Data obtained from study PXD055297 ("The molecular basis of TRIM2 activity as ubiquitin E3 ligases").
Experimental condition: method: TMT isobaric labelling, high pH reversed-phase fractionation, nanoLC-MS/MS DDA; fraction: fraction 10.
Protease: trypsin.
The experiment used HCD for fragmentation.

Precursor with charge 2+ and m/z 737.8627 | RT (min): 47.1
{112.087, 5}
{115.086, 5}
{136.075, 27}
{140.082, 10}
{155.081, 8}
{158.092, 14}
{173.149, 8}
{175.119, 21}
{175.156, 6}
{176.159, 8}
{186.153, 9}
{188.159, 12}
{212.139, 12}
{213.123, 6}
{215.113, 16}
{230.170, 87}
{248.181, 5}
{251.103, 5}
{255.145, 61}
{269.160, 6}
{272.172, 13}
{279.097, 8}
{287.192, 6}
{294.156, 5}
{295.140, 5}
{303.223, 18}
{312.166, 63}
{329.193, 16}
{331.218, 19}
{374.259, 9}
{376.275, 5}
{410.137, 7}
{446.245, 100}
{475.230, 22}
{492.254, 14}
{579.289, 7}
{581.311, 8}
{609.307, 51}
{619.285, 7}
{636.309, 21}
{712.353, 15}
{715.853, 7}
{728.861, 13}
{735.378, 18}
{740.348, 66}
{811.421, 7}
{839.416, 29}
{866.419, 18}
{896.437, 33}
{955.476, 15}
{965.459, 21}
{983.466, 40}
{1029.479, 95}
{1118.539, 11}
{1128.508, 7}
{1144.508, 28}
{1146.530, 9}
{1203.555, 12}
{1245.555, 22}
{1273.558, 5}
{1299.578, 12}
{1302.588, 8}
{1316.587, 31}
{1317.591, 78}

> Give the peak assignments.
- y(1), 175.119
- y(2), 272.172
- y(3), 329.193
- y(4), 492.254
- y(5), 579.289
- y(6), 636.309
- y(7), 735.378
- y(8), 866.419
- y(9), 1029.479
- y(10), 1144.508
- b(1), 331.218
- b(2), 446.245
- b(3), 609.307
- b(4), 740.348
- b(5), 839.416
- b(6), 896.437
- b(7), 983.466
- b(8), 1146.530
- b(9), 1203.555
- y(1)-17, 158.092
- y(2)-17, 255.145
- y(3)-17, 312.166
- y(4)-17, 475.230
- y(6)-17, 619.285
- b(7)-18, 965.459
- a(1), 303.223
- a(3), 581.311
- a(4), 712.353
- a(5), 811.421
- a(7), 955.476
- a(8), 1118.539
- precursor-18^2, 728.861
- GP internal, 155.081
- SY internal, 251.103
- DY internal, 279.097
- DYM internal, 410.137
- imm. R-17, 112.087
- imm. Y, 136.075
- tag ion, 230.170

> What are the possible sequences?
(+229.16)-TDYMVGSYGPR (prob. 99%)

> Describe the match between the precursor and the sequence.
The error is -1.1 ppm relative to the theoretical m/z of 737.8635.

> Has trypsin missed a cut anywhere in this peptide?
Zero.